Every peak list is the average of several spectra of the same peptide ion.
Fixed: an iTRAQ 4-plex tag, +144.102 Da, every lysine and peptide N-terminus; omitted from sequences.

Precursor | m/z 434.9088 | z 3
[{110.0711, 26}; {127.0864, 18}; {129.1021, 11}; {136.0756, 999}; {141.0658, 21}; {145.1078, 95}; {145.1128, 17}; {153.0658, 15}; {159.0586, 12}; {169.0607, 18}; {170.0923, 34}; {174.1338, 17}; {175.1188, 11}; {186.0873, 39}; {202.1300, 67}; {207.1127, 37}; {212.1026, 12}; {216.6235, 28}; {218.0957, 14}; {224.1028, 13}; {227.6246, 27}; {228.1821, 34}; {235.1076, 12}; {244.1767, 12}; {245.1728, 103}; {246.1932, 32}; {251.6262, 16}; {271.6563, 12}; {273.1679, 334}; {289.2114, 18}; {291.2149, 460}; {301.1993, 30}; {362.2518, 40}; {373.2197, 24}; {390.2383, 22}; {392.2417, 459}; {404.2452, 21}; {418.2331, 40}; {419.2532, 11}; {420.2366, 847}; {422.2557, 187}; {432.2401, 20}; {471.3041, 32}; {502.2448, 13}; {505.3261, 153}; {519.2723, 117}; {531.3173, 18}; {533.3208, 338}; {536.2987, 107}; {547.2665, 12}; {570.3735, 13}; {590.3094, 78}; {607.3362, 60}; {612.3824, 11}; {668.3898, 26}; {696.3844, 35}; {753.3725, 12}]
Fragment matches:
ion	m/z
y1 +K	291.21
y2 +M	422.26
y3 +N	536.30
y4 +A	607.34
b1 +G	202.13
b2 +A	273.17
b3 +F	420.24
b4 +L	533.32
b5 +Y	696.38
y2-H2O	404.25
y3-NH3	519.27
y4-NH3	590.31
y5-NH3	753.37
a1	174.13
a2	245.17
a3	392.24
a4	505.33
a5	668.39
internal-AN	186.09
internal-YA-CO	207.11
internal-YA	235.11
imm Y	136.08
intact tag	145.11
Candidate sequences: {"GAFLYANMK": "99%"}
Molecular formula: C55[13C]6H95N13[15N]2O14S | Calculated monoisotopic mass: 1301.7046 Da | Source protein: Cytoadherence-linked asexual protein 3.1 (CLAG3.1, O77310) | Location: 547-555 | Taxon: Plasmodium falciparum

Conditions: The sample was prepared from Plasmodium falciparum. Fragmented using HCD.